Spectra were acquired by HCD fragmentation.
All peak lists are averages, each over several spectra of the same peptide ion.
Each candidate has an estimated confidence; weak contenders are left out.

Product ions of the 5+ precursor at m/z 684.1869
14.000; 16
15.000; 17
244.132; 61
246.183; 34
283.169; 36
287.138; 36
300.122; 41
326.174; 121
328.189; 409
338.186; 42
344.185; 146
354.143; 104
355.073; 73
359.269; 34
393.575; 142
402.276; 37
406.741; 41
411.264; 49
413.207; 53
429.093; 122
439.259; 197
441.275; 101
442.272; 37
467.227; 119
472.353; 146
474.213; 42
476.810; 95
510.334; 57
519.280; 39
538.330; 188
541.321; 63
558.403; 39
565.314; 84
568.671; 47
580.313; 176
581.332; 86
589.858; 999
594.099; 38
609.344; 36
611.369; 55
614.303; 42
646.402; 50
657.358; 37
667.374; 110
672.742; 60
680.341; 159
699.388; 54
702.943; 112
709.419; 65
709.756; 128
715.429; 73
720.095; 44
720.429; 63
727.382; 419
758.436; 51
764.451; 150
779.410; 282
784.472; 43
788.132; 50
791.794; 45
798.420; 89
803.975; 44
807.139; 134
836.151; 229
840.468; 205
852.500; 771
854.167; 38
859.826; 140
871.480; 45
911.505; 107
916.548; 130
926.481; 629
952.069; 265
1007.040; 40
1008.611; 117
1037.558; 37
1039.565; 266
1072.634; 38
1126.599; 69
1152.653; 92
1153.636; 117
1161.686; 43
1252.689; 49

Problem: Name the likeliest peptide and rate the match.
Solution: TDHILFIASGAFQIAKPSDLIPELQGRLPIR (confident, 99%)

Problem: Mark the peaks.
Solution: 287.14: int. ASGA | 300.12: int. PSD | 354.14: b3 | 393.58: y10+++ | 413.21: int. PSDL | 439.26: int. DLIP | 467.23: b4 | 476.81: y8++ | 519.28: b10-H2O++ | 568.67: y15+++ | 580.31: b5 | 589.86: y10++ | 611.37: y16+++ | 646.40: y11++ | 672.74: y18+++ | 699.39: a6 | 702.94: y12++ | 715.43: y19+++ | 727.38: b6 | 764.45: y20+++ | 788.13: y21+++ | 803.98: y14++ | 807.14: y22+++ | 836.15: y23+++ | 840.47: b7 | 852.50: y15++ | 859.83: y24+++ | 911.51: b8 | 916.55: y16++ | 952.07: y17++ | 1007.04: b19++ | 1008.61: y18++ | 1037.56: b10-H2O | 1072.63: y19++ | 1126.60: b11 | 1161.69: y10-NH3

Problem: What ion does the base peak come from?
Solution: The signal at m/z 589.858 is annotated y10++: the last 10 residues (PELQGRLPIR), charge 2+.